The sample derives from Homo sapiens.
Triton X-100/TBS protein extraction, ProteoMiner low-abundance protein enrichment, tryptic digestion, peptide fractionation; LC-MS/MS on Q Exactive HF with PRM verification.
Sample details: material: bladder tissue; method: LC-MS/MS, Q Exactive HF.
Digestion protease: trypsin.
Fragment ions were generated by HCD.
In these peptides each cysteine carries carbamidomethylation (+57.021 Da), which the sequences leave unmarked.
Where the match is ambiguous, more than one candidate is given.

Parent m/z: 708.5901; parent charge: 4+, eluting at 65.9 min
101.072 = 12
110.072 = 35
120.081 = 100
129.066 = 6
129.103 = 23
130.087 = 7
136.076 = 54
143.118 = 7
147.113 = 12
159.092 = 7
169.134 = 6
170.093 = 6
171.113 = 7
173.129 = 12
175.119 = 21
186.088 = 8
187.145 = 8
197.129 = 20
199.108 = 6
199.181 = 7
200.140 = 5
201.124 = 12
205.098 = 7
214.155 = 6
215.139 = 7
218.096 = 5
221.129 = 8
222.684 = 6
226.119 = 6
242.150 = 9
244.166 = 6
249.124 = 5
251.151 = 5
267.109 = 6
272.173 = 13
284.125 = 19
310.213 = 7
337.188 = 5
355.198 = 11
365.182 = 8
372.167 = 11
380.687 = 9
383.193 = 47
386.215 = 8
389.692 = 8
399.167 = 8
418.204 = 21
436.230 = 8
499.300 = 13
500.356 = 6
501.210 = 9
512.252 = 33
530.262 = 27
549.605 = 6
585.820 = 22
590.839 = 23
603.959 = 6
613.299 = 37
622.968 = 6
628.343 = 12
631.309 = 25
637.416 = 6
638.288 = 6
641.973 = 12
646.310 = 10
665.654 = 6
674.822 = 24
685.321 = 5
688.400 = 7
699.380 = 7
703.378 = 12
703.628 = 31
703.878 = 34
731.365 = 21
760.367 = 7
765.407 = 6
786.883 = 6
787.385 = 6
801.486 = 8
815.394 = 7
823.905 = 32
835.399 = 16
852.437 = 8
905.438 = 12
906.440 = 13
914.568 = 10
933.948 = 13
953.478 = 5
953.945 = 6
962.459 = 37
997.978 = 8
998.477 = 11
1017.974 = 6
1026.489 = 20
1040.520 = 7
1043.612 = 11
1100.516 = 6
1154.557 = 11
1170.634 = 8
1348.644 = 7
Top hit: [+42.0106]-EGGVFTFGAGGYGQLGHNSTSHEINPR
Estimated probability: 90%
Mods: acetylation on the N-terminus | Monoisotopic mass: 2830.3059 Da | Mass error: +9.0 ppm | Share of listed intensity explained: 53% | Protein match: Probable E3 ubiquitin-protein ligase HERC4 (HERC4, Q5GLZ8) | Position in protein: 260-286 | Species: Homo sapiens | Neutral mass: 2830.331 Da
Interpreted peaks:
120.081	immonium F
136.076	immonium Y
962.459	y18++
110.072	immonium H
512.252	y9-NH3++
823.905	y15++
674.822	y12++
418.204	y7-NH3++
731.365	y13++
175.119	y1
1026.489	y20++
933.948	y17++
272.173	y2
499.300	y4
641.973	y18+++
905.438	y16++
101.072	immonium Q
628.343	y5
998.477	y19++ 13C
1154.557	y10
646.310	y11++
242.150	int QL
386.215	y3
997.978	y19++
186.088	int GQ
852.437	y7
436.230	int QLGH
221.129	int FT-CO
171.113	int LG
1040.520	y9
815.394	y15-NH3++
1348.644	y12
143.118	int LG-CO
205.098	int FG
765.407	y6
549.605	y15+++
953.945	y18-NH3++
787.385	y14-NH3++ 13C
129.066	int GA
622.968	y17+++
665.654	y19+++
603.959	y16+++
214.155	int QL-CO
1017.974	y20-NH3++
267.109	int HE
786.883	y14-NH3++
953.478	y8
249.124	int FT